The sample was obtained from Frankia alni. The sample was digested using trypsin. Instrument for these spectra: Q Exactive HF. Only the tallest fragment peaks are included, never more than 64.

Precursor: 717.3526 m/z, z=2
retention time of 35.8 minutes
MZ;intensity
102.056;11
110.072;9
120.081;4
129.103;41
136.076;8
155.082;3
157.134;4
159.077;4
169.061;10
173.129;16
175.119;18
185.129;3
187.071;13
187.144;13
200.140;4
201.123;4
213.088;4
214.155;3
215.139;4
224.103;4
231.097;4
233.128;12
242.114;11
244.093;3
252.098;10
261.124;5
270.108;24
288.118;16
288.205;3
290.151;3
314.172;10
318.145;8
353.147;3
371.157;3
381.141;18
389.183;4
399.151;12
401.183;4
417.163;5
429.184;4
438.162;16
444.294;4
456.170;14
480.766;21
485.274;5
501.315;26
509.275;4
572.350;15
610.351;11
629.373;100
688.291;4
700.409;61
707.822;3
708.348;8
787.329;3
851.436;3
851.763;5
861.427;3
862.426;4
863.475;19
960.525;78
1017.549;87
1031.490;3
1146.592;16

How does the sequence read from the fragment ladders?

The precursor is at m/z 717.3526, its charge is 2+, and its neutral mass is 1432.691 Da.

Beginning at water plus a proton (19.018), read the y ions from the C-terminus:
y1 175.119: +156.101 = R
y2 288.205: +113.086 = L/I
y(n) 444.294: +156.089 = possibly R, or G + V
y(n) 501.315: +57.021 = G
y(n) 572.350: +71.035 = A
y(n) 629.373: +57.023 = G
y(n) 700.409: +71.036 = A
y(n) 863.475: +163.066 = Y
y(n) 960.525: +97.050 = P
y(n) 1017.549: +57.024 = G
y(n) 1146.592: +129.043 = E
Difference between MH+ and the last y ion: 287.11 = a gap that this step does not resolve

In the b series, reading runs from the N-terminus and begins at a proton (1.007):
b(n) 187.071: +186.064 = possibly W, or A + D, or E + G
b(n) 288.118: +101.047 = T
b(n) 417.163: +129.045 = E

Partial sequence: (186.064 Da)TEGPYAGAG(156.089 Da)LR. I and L are not distinguished.

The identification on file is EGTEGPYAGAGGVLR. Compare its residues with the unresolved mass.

EG accounts for the 186.064 gap (calc. 186.064).
GV accounts for the 156.089 gap (calc. 156.090).
Total: 1432.695 Da calculated, 1432.691 Da from the precursor.

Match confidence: very high
Peaks accounted for:
- 102.056: a1
- 136.076: imm(Y)
- 155.082: int GP
- 159.077: a2
- 169.061: b2-H2O
- 175.119: y1
- 187.071: b2
- 213.088: int TE-H2O
- 231.097: int TE
- 233.128: int PY-CO
- 261.124: int PY
- 270.108: b3-H2O
- 288.118: b3
- 288.205: y2
- 318.145: int GPY
- 389.183: int GPYA
- 399.151: b4-H2O
- 417.163: b4
- 444.294: y4
- 456.170: b5-H2O
- 480.766: y10++
- 501.315: y5
- 509.275: y11++
- 572.350: y6
- 629.373: y7
- 700.409: y8
- 708.348: prec-H2O++
- 787.329: b8-H2O
- 863.475: y9
- 960.525: y10
- 1017.549: y11
- 1146.592: y12